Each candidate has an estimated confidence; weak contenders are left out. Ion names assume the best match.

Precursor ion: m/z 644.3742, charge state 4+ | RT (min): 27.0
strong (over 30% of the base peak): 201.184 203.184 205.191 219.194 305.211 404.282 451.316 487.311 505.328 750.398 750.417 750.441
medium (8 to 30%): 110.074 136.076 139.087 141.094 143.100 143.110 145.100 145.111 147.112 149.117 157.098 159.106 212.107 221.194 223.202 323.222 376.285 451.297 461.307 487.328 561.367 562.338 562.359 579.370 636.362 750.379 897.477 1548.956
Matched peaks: 451.316 -> y1 | 579.370 -> y2 | 1548.956 -> y8 | 404.282 -> b1 | 505.328 -> b2 | 636.362 -> b3 | 750.417 -> b4 | 897.477 -> b5 | 561.367 -> y2-H2O | 562.359 -> y2-NH3 | 487.311 -> b2-H2O | 376.285 -> a1 | 305.211 -> whole tag
Leading candidate: [+304.2054]-VTMNFEPNK[+304.2054]VNIQK[+304.2054] [almost certain, 99%]
Formula: C94[13C]21H192N29[15N]3O31S
Error: -3.5 ppm
Bond coverage: 8 of 13
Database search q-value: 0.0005
Taxon: Felis catus
Observed mass: 2573.468 Da

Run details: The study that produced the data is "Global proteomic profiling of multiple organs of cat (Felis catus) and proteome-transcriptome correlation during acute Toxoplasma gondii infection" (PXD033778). Organism(s): Felis catus. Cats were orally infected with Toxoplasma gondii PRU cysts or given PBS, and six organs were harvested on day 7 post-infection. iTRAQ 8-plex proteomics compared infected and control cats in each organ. Sample conditions: time: 7 days post-infection. Digestion enzyme: trypsin. Which instrument? TripleTOF 5600.